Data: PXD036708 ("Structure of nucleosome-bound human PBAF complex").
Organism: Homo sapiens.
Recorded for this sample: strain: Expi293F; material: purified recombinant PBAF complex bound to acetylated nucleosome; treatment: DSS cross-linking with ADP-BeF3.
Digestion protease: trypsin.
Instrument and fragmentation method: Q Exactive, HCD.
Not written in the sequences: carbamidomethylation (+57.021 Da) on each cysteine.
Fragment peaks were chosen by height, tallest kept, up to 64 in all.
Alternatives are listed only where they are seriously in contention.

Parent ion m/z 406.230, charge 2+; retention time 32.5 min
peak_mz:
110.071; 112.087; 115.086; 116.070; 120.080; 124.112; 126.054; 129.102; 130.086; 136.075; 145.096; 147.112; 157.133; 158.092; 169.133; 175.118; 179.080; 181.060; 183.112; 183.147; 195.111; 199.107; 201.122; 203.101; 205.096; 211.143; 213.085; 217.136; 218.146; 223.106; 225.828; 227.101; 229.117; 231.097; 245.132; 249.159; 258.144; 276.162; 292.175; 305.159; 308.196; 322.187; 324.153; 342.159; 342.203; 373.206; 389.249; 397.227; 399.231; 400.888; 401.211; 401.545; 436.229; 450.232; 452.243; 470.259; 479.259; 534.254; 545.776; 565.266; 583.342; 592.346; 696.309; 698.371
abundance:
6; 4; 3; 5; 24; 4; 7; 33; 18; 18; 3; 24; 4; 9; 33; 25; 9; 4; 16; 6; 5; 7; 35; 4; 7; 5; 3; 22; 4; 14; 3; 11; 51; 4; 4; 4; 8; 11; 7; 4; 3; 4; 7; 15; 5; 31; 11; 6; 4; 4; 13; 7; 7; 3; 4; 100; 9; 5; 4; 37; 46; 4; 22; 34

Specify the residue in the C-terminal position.
K, that is, lysine.

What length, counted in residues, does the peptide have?
It contains 7 residues.

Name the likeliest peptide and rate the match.
LDLPPEK
Conf.: 0.98

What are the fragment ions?
129.102 -> y1-H2O, 130.086 -> y1-NH3, 147.112 -> y1, 183.147 -> int. LP-CO, 195.111 -> int. PP, 199.107 -> int. PE-CO, 201.122 -> a2, 211.143 -> int. LP, 227.101 -> int. PE, 229.117 -> b2, 258.144 -> y2-H2O, 292.175 -> y5++, 308.196 -> int. LPP, 324.153 -> int. PPE, 342.203 -> b3, 373.206 -> y3, 397.227 -> parent-H2O++, 470.259 -> y4, 583.342 -> y5, 698.371 -> y6

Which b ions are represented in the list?
b2 and b3.